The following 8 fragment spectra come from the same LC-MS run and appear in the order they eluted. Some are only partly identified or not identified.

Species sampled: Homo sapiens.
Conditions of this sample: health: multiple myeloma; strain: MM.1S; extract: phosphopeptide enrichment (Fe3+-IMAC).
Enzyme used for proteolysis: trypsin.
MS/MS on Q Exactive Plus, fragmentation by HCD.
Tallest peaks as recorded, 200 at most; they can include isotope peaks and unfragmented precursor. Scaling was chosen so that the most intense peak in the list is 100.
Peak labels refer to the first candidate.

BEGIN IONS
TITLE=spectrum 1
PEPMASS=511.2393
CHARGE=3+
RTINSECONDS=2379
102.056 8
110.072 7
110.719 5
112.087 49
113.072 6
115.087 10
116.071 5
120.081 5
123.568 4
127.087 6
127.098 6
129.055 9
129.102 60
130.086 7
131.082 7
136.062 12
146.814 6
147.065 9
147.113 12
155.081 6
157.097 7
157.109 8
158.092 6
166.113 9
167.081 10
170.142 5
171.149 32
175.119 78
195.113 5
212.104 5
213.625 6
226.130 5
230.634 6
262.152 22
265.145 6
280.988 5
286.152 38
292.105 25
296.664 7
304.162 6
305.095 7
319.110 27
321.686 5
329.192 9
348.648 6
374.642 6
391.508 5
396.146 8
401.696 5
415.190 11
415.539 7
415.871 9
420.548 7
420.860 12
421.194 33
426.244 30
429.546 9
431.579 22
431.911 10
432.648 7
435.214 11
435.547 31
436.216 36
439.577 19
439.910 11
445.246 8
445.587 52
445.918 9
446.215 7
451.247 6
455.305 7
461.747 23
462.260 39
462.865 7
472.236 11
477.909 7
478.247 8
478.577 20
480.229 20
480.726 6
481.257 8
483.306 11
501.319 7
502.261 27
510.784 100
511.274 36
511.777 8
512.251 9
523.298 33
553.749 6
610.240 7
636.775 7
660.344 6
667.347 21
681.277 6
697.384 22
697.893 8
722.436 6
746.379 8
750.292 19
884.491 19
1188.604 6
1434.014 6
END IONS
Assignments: 175.119 (y1); 329.192 (y3); 426.244 (y4); 213.625 (y4²⁺); 523.298 (y5); 262.152 (y5²⁺); 667.347 (y7); 461.747 (y10²⁺); 610.240 (b6); 681.277 (b7); 157.109 (y1-H2O); 158.092 (y1-NH3); 296.664 (y6-H2O²⁺); 746.379 (y8-H2O); 750.292 (b8-H2O); 478.577 (precursor-H3PO4³⁺); 436.216 (int. PGSPP); 112.087 (R-NH3 immonium)
Proposed peptide: RGSS[Phospho]AAASPGSPPPGR (prob. 0.50) / RGS[Phospho]SAAASPGSPPPGR (prob. 0.40)
The site of the modification is ambiguous.

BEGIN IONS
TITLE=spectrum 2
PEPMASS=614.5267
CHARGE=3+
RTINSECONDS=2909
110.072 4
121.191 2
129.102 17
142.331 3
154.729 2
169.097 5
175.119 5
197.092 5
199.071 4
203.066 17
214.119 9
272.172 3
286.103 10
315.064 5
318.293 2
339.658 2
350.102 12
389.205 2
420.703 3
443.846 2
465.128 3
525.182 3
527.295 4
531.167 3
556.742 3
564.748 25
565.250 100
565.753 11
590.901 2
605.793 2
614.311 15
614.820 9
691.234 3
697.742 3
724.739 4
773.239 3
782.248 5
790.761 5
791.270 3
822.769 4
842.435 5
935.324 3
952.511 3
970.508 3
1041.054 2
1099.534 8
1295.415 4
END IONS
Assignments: 214.119 (b2); 697.742 (b12²⁺); 203.066 (y2-H3PO4); 350.102 (y3-H3PO4); 465.128 (y4-H3PO4); 822.769 (y14-H3PO4²⁺); 197.092 (b2-NH3); 110.072 (H immonium)
Proposed peptide: VNGDDHHEEDMDM[Oxidation]S[Phospho]D (prob. 0.90)
Elemental formula: C66H97N20O36PS2
Mass error: +1.6 ppm
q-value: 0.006

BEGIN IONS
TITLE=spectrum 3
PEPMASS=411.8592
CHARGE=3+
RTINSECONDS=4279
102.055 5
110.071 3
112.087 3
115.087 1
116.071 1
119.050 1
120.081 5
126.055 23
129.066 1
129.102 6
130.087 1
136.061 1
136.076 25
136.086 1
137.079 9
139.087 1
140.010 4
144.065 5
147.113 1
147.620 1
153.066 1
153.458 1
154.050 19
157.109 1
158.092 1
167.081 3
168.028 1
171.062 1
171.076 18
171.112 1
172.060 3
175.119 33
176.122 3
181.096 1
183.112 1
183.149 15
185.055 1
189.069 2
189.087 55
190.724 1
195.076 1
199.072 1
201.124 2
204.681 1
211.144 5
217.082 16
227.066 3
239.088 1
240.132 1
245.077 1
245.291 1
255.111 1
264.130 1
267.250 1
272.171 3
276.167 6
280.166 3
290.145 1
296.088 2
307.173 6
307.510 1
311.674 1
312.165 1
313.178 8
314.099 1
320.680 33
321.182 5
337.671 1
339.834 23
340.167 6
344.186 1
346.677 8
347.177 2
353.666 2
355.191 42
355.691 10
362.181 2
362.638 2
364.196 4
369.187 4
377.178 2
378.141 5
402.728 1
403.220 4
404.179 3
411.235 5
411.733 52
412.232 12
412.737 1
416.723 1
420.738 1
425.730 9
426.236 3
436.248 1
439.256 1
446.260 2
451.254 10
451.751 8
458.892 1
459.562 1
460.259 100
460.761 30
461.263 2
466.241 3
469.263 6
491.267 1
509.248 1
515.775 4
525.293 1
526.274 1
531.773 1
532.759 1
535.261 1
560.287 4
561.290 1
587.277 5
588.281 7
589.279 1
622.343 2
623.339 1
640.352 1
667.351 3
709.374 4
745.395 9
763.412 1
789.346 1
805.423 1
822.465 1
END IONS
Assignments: 175.119 (y1); 290.145 (y2); 640.352 (y5); 320.680 (y5²⁺); 404.179 (y6²⁺); 509.248 (y8²⁺); 339.834 (y8³⁺); 217.082 (b2); 157.109 (y1-H2O); 158.092 (y1-NH3); 525.293 (y4-H2O); 526.274 (y4-NH3); 622.343 (y5-H2O); 311.674 (y5-H2O²⁺); 312.165 (y5-NH3²⁺); 709.374 (y6-H3PO4); 789.346 (y6-H2O); 355.191 (y6-H3PO4²⁺); 822.465 (y7-H3PO4); 460.259 (y8-H3PO4²⁺); 199.072 (b2-H2O); 189.087 (a2); 183.149 (int. PI-CO); 211.144 (int. PI); 369.187 (int. PRD); 378.141 (int. PIS[Phospho]); 466.241 (int. PPRD); 102.055 (E immonium); 112.087 (R-NH3 immonium); 176.122 (y1 iso1); 321.182 (y5²⁺ iso1); 340.167 (y8³⁺ iso1); 355.691 (y6-H3PO4²⁺ iso1); 460.761 (y8-H3PO4²⁺ iso1); 461.263 (y8-H3PO4²⁺ iso2)
Proposed peptide: SEPIS[Phospho]PPRDR (prob. 0.90)
Elemental formula: C48H81N16O20P
Mass error: +0.6 ppm
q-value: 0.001

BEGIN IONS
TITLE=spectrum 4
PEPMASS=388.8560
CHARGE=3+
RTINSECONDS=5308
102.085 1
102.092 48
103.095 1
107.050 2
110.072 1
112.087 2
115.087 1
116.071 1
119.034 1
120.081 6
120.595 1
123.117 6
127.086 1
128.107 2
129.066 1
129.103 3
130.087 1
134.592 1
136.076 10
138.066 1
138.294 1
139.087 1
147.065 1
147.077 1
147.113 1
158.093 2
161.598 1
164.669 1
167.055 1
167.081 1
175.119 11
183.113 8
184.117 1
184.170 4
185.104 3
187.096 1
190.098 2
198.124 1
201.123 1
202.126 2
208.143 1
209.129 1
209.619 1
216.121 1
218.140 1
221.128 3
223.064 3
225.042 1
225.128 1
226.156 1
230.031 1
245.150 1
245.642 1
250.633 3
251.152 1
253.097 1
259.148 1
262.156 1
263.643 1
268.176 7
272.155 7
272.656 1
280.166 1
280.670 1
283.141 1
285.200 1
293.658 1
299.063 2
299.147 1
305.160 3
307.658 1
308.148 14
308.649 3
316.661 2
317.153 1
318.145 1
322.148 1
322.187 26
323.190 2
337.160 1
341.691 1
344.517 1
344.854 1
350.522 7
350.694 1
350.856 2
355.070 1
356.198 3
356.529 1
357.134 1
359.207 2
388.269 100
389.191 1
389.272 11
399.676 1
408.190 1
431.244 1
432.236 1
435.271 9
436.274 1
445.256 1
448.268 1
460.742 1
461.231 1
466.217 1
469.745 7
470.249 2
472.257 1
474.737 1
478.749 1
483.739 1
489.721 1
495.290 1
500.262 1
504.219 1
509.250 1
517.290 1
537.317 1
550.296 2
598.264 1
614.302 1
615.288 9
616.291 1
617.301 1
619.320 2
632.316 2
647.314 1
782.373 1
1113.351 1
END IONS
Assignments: 175.119 (y1); 322.187 (y2); 161.598 (y2²⁺); 435.271 (y3); 218.140 (y3²⁺); 550.296 (y4); 285.200 (b2); 448.268 (b3); 158.093 (y1-NH3); 305.160 (y2-NH3); 619.320 (y5-H3PO4); 782.373 (y6-H3PO4); 469.745 (y7-H3PO4²⁺); 268.176 (b2-NH3); 134.592 (b2-NH3²⁺); 431.244 (b3-NH3); 216.121 (b3-NH3²⁺); 517.290 (b4-H3PO4); 259.148 (b4-H3PO4²⁺); 632.316 (b5-H3PO4); 316.661 (b5-H3PO4²⁺); 357.134 (b5-NH3²⁺); 356.198 (precursor-H3PO4³⁺); 112.087 (R-NH3 immonium); 120.081 (F immonium); 136.076 (Y immonium); 323.190 (y2 iso1); 356.529 (precursor-H3PO4³⁺ iso1); 436.274 (y3 iso1); 470.249 (y7-H3PO4²⁺ iso1)
Proposed peptide: KRYS[Phospho]DIFR (prob. 0.99)
Elemental formula: C49H78N15O16P
Mass error: -2.3 ppm
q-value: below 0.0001

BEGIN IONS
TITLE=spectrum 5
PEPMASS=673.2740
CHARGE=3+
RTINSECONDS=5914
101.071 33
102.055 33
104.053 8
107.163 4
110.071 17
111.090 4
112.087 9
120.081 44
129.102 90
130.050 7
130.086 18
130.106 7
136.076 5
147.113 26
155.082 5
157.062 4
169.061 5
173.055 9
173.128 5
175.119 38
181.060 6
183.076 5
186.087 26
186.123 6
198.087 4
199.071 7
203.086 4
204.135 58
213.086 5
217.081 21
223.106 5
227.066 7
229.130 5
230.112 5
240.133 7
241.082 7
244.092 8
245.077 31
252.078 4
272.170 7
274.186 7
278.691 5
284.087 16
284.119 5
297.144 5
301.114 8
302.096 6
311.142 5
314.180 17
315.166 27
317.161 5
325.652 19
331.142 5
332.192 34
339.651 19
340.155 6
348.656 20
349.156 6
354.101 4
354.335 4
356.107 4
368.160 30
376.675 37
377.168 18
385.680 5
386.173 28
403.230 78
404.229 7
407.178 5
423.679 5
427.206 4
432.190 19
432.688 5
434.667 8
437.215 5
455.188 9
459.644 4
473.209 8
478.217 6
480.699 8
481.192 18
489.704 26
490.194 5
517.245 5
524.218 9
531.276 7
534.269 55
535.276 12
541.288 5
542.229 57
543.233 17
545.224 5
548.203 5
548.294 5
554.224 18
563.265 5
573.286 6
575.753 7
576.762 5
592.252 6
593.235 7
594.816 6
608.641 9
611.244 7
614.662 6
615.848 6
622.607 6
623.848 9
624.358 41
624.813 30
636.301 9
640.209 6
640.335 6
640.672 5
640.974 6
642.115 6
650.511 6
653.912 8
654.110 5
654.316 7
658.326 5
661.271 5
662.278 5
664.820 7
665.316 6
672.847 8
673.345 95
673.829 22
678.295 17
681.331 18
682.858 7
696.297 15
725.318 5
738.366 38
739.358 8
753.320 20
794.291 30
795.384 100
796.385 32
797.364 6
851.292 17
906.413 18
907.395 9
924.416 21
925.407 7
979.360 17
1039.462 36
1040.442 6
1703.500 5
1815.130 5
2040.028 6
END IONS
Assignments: 147.113 (y1); 204.135 (y2); 332.192 (y3); 403.230 (y4); 534.269 (y5); 681.331 (y6); 738.366 (y7); 795.384 (y8); 924.416 (y9); 1039.462 (y10); 173.055 (b2); 386.173 (b4); 473.209 (b5); 640.209 (b6); 794.291 (b8); 851.292 (b9); 979.360 (b10); 490.194 (b10²⁺); 129.102 (y1-H2O); 130.086 (y1-NH3); 186.123 (y2-H2O); 314.180 (y3-H2O); 315.166 (y3-NH3); 517.245 (y5-NH3); 906.413 (y9-H2O); 907.395 (y9-NH3); 575.753 (y11-NH3²⁺); 368.160 (b4-H2O); 542.229 (b6-H3PO4); 696.297 (b8-H3PO4); 348.656 (b8-H3PO4²⁺); 753.320 (b9-H3PO4); 377.168 (b9-H3PO4²⁺); 155.082 (int. PG); 186.087 (int. GQ); 203.086 (int. MA); 217.081 (int. DE-CO); 227.066 (int. DE-H2O); 244.092 (int. QD); 245.077 (int. DE); 284.087 (int. DEG-H2O); 301.114 (int. GQD); 302.096 (int. DEG); 331.142 (int. MAQ); 455.188 (int. PGGQD); 101.071 (Q immonium); 102.055 (E immonium); 104.053 (M immonium); 112.087 (R-NH3 immonium); 120.081 (F immonium); 130.106 (y1-H2O iso1); 349.156 (b8-H3PO4²⁺ iso1); 404.229 (y4 iso1); 535.276 (y5 iso1); 543.233 (b6-H3PO4 iso1); 796.385 (y8 iso1)
Proposed peptide: DGGRSS[Phospho]PGGQDEGGFMAQGK (prob. 0.95)
Elemental formula: C77H121N26O34PS
Mass error: +0.2 ppm
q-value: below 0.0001

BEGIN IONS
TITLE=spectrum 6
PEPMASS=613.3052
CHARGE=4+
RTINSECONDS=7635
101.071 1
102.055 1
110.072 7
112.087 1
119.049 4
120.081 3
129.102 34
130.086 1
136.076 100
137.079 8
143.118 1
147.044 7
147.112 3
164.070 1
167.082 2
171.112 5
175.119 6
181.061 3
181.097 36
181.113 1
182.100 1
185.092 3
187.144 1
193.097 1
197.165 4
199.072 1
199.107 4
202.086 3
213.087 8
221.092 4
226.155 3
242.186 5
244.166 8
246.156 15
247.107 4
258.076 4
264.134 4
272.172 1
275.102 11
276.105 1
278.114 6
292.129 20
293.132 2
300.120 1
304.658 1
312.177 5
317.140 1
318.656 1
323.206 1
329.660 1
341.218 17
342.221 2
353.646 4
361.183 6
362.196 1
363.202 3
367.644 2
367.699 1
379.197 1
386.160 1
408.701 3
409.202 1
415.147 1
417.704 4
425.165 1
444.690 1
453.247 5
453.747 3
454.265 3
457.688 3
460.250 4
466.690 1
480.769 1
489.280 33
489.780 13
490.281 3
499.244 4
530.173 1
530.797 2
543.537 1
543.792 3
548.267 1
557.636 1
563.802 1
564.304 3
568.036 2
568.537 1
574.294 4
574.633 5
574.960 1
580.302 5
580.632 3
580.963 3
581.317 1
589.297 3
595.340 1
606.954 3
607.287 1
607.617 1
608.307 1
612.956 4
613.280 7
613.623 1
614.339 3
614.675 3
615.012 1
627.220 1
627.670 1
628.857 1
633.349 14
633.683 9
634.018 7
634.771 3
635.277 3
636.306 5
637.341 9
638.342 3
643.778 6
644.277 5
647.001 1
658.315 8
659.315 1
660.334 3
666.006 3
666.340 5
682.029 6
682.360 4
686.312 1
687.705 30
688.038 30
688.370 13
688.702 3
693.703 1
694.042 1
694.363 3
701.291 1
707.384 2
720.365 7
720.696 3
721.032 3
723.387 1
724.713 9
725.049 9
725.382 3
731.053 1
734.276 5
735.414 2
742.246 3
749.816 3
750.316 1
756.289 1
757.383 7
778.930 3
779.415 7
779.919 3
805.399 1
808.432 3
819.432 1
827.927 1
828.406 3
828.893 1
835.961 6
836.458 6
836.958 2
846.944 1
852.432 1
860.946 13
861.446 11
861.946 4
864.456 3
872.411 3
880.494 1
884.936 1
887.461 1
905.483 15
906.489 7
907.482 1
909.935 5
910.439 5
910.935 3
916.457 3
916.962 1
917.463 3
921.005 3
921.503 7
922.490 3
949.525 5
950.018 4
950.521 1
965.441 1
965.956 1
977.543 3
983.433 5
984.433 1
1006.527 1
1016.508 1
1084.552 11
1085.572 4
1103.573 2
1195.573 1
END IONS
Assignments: 147.112 (y1); 244.166 (y2); 341.218 (y3); 171.112 (y3²⁺); 880.494 (y8); 977.543 (y9); 489.280 (y9²⁺); 827.927 (y15²⁺); 884.936 (y16²⁺); 647.001 (y18³⁺); 666.006 (y19³⁺); 720.365 (y20³⁺); 292.129 (b2); 129.102 (y1-H2O); 130.086 (y1-NH3); 226.155 (y2-H2O); 323.206 (y3-H2O); 480.769 (y9-NH3²⁺); 530.797 (y10-H3PO4²⁺); 628.857 (y12-H3PO4²⁺); 735.414 (y14-H3PO4²⁺); 778.930 (y15-H3PO4²⁺); 835.961 (y16-H3PO4²⁺); 921.005 (y18-H3PO4²⁺); 949.525 (y19-H3PO4²⁺); 275.102 (b2-NH3); 264.134 (a2); 278.114 (int. YGG); 637.341 (int. PPRTAN); 101.071 (Q immonium); 112.087 (R-NH3 immonium); 136.076 (Y immonium); 137.079 (Y immonium iso1); 276.105 (b2-NH3 iso1); 293.132 (b2 iso1); 342.221 (y3 iso1); 489.780 (y9²⁺ iso1); 490.281 (y9²⁺ iso2); 638.342 (int. PPRTAN iso1); 666.340 (y19³⁺ iso1); 720.696 (y20³⁺ iso1); 721.032 (y20³⁺ iso2); 836.458 (y16-H3PO4²⁺ iso1); 836.958 (y16-H3PO4²⁺ iso2)
Proposed peptide: YQYGGLNSGRPVT[Phospho]PPRTANPPK (prob. 0.98)
Elemental formula: C105H165N32O34P
Mass error: +0.5 ppm

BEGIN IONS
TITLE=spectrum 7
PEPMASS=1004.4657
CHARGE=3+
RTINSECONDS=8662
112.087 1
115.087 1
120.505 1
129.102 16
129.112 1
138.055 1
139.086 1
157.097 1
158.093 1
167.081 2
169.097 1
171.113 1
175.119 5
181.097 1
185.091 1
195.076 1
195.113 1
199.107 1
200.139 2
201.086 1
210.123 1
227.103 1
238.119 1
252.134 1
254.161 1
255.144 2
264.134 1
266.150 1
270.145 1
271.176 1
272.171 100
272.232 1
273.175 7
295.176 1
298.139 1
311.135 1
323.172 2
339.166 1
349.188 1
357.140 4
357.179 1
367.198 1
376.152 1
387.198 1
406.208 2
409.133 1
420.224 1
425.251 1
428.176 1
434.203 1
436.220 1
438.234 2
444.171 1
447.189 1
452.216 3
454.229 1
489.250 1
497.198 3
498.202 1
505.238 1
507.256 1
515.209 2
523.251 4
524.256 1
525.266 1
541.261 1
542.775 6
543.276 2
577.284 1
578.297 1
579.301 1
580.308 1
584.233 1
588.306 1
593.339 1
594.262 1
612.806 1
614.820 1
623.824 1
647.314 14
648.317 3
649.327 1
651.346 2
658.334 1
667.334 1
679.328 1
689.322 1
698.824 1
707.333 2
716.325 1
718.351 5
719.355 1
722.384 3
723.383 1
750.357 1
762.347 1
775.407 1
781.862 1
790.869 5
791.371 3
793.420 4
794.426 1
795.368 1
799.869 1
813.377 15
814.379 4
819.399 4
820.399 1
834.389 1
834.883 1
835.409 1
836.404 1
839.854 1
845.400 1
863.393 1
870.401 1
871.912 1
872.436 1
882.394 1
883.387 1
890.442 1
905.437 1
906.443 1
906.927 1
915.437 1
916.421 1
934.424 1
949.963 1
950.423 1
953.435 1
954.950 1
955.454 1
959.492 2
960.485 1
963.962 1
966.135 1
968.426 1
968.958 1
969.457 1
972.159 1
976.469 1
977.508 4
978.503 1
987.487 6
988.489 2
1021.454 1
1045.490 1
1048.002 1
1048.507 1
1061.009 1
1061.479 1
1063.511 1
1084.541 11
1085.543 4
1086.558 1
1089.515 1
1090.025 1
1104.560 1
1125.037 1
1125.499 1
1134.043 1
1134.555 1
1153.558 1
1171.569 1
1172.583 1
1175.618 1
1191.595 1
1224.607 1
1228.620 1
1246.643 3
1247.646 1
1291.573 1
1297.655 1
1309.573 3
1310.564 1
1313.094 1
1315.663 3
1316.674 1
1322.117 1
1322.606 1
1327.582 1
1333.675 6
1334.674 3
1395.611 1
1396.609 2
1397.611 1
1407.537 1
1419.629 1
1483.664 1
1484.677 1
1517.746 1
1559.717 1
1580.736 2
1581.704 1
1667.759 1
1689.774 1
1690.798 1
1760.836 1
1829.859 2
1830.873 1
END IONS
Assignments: 175.119 (y1); 272.171 (y2); 387.198 (y3); 647.314 (y5); 718.351 (y6); 819.399 (y7); 890.442 (y8); 987.487 (y9); 1084.541 (y10); 542.775 (y10²⁺); 839.854 (y16²⁺); 271.176 (b3); 425.251 (b5); 593.339 (b7); 722.384 (b8); 793.420 (b9); 977.508 (b11); 588.306 (b13²⁺); 1246.643 (b14); 623.824 (b14²⁺); 1333.675 (b15); 667.334 (b15²⁺); 1517.746 (b17); 845.400 (b19²⁺); 1760.836 (b20); 1061.479 (b23²⁺); 1313.094 (b28²⁺); 158.093 (y1-NH3); 254.161 (y2-H2O); 255.144 (y2-NH3); 1153.558 (y11-H3PO4); 577.284 (y11-H3PO4²⁺); 1224.607 (y12-H3PO4); 612.806 (y12-H3PO4²⁺); 698.824 (y14-H3PO4²⁺); 1580.736 (y16-H3PO4); 790.869 (y16-H3PO4²⁺); 1667.759 (y17-H3PO4); 834.389 (y17-H3PO4²⁺); 968.958 (y20-H3PO4²⁺); 1322.117 (y28-H3PO4²⁺); 775.407 (b9-H2O); 959.492 (b11-H2O); 579.301 (b13-H2O²⁺); 1228.620 (b14-H2O); 614.820 (b14-H2O²⁺); 1315.663 (b15-H2O); 658.334 (b15-H2O²⁺); 871.912 (b20-H2O²⁺); 1829.859 (b21-H3PO4); 915.437 (b21-H3PO4²⁺); 963.962 (b22-H3PO4²⁺); 1048.002 (b24-H3PO4²⁺); 1134.043 (b26-H3PO4²⁺); 115.087 (a2); 157.097 (int. PS-CO); 167.081 (int. PS-H2O); 169.097 (int. PA); 171.113 (int. PT-CO); 181.097 (int. PT-H2O); 185.091 (int. PS); 195.113 (int. PP); 199.107 (int. PT); 200.139 (int. AK); 201.086 (int. AE); 252.134 (int. PGP); 266.150 (int. PPA); 270.145 (int. PTA); 298.139 (int. PAE); 323.172 (int. PGPA); 357.140 (int. PSGD); 357.179 (int. SPTA); 367.198 (int. PPAT); 376.152 (int. PYD); 428.176 (int. PSGDA); 438.234 (int. PPATA); 447.189 (int. APYD); 452.216 (int. PGPAE); 454.229 (int. PSPTA); 523.251 (int. PGPAEA); 541.261 (int. PSPTAS); 112.087 (R-NH3 immonium); 129.112 (R immonium); 273.175 (y2 iso1); 524.256 (int. PGPAEA iso1); 543.276 (y10²⁺ iso1); 648.317 (y5 iso1); 719.355 (y6 iso1); 723.383 (b8 iso1); 791.371 (y16-H3PO4²⁺ iso1); 794.426 (b9 iso1); 820.399 (y7 iso1); 834.883 (y17-H3PO4²⁺ iso1); 969.457 (y20-H3PO4²⁺ iso1); 978.503 (b11 iso1); 988.489 (y9 iso1); 1048.507 (b24-H3PO4²⁺ iso1); 1085.543 (y10 iso1); 1134.555 (b26-H3PO4²⁺ iso1); 1247.646 (b14 iso1); 1316.674 (b15-H2O iso1); 1334.674 (b15 iso1); 1830.873 (b21-H3PO4 iso1)
Proposed peptide: AAKPGPAEAPSPTASPSGDAS[Phospho]PPATAPYDPR (prob. 0.60) / AAKPGPAEAPSPTASPS[Phospho]GDASPPATAPYDPR (prob. 0.40)
The site of the modification is ambiguous.

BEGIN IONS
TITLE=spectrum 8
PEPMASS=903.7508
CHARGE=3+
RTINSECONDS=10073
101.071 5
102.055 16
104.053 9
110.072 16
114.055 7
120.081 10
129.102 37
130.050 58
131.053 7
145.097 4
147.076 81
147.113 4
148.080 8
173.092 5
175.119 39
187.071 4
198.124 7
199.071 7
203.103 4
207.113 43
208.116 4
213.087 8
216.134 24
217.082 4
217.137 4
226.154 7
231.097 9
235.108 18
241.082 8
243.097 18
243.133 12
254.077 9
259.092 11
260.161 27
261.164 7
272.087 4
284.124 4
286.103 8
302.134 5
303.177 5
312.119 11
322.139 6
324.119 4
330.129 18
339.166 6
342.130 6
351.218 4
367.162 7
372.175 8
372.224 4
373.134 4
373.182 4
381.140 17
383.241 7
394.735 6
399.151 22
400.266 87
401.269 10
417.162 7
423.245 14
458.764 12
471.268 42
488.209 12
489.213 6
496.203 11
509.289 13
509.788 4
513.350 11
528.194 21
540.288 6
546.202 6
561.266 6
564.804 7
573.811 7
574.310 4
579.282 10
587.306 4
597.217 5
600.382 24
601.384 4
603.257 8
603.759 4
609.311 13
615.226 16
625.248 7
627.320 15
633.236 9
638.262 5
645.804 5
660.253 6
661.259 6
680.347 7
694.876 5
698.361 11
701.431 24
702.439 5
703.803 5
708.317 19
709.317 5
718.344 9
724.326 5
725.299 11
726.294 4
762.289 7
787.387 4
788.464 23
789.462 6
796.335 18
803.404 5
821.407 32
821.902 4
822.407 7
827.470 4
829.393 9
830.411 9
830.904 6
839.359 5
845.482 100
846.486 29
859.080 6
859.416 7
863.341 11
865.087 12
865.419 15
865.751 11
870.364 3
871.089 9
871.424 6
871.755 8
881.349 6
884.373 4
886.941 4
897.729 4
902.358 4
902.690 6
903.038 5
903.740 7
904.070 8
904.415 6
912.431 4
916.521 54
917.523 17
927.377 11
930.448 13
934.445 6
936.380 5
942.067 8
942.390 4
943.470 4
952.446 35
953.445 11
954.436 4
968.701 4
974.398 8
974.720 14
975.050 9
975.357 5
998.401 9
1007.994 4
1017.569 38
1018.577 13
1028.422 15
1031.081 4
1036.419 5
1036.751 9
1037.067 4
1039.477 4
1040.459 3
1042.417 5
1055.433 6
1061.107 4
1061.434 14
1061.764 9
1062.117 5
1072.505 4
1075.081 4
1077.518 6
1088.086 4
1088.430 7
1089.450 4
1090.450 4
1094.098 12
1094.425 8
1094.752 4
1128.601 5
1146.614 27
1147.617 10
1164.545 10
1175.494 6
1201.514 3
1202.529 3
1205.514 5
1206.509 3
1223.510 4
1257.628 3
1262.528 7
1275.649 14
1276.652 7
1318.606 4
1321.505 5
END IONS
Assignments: 175.119 (y1); 400.266 (y3); 513.350 (y4); 600.382 (y5); 701.431 (y6); 351.218 (y6²⁺); 788.464 (y7); 394.735 (y7²⁺); 845.482 (y8); 423.245 (y8²⁺); 916.521 (y9); 458.764 (y9²⁺); 1017.569 (y10); 509.289 (y10²⁺); 1146.614 (y11); 573.811 (y11²⁺); 1275.649 (y12); 694.876 (y13²⁺); 235.108 (b2); 322.139 (b3); 579.282 (b5); 708.317 (b6); 821.407 (b7); 952.446 (b8); 1321.505 (b11); 1055.433 (b19²⁺); 383.241 (y3-NH3); 827.470 (y8-H2O); 1128.601 (y11-H2O); 564.804 (y11-H2O²⁺); 787.387 (y15-NH3²⁺); 830.411 (y16-H3PO4²⁺); 561.266 (b5-H2O); 207.113 (a2); 871.089 (precursor-H3PO4³⁺); 145.097 (int. TA-CO); 173.092 (int. TA); 198.124 (int. SK-H2O); 203.103 (int. ET-CO); 213.087 (int. ET-H2O); 216.134 (int. SK); 226.154 (int. PK); 231.097 (int. ET); 241.082 (int. EE-H2O); 243.133 (int. EL); 259.092 (int. EE); 284.124 (int. ETA-H2O); 302.134 (int. ETA); 372.175 (int. EEL); 102.055 (E immonium); 104.053 (M immonium); 120.081 (F immonium); 208.116 (a2 iso1); 217.137 (int. SK iso1); 373.182 (int. EEL iso1); 401.269 (y3 iso1); 509.788 (y10²⁺ iso1); 574.310 (y11²⁺ iso1); 601.384 (y5 iso1); 702.439 (y6 iso1); 709.317 (b6 iso1); 789.462 (y7 iso1); 822.407 (b7 iso1); 846.486 (y8 iso1); 871.424 (precursor-H3PO4³⁺ iso1); 871.755 (precursor-H3PO4³⁺ iso2); 917.523 (y9 iso1); 953.445 (b8 iso1); 1018.577 (y10 iso1); 1147.617 (y11 iso1); 1276.652 (y12 iso1)
Proposed peptide: SFSKEELMS[Phospho]SDLEETAGSTSIPKR (prob. 0.55) / SFSKEELMSS[Phospho]DLEETAGSTSIPKR (prob. 0.45)
The site of the modification is ambiguous.